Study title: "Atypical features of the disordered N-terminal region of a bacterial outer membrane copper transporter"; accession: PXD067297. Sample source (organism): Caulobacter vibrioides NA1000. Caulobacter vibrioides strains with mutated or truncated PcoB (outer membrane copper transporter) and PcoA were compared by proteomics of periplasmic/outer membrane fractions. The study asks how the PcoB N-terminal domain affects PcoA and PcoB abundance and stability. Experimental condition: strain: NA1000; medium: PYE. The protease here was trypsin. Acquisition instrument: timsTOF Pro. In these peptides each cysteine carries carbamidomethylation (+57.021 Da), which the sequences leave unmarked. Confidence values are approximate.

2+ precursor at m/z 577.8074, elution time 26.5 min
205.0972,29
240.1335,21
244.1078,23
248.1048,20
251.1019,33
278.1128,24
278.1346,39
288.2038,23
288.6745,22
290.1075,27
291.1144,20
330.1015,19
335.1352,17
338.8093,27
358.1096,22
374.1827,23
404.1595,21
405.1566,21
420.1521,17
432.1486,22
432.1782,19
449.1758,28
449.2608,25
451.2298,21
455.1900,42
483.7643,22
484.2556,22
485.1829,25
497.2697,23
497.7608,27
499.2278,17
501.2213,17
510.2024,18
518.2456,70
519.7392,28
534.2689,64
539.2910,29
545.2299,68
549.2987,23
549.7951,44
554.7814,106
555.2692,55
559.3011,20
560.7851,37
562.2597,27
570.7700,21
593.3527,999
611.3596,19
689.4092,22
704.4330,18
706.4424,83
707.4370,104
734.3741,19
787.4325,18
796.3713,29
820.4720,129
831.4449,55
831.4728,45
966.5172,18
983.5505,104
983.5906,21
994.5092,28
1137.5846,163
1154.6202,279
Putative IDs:
* GNYNLPHAIR - firm, 99%
Calculated monoisotopic mass: 1153.5992 Da; Precursor mass error: +0.9 ppm; Backbone bonds with an ion: 7 of 9; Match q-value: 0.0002; Species: Caulobacter vibrioides; Neutral mass: 1153.600 Da; Peptide ends: one end was not made by the enzyme; Order not shown by the fragments: P6-H7, I9-R10
Interpreted peaks: 288.2038 = y2 | 593.3527 = y5 | 706.4424 = y6 | 820.4720 = y7 | 983.5505 = y8 | 549.2987 = y9++ | 335.1352 = b3 | 449.1758 = b4 | 562.2597 = b5 | 796.3713 = b7 | 689.4092 = y6-NH3 | 966.5172 = y8-NH3 | 483.7643 = y8-NH3++ | 432.1486 = b4-NH3 | 545.2299 = b5-NH3 | 534.2689 = a5 | 278.1128 = internal NY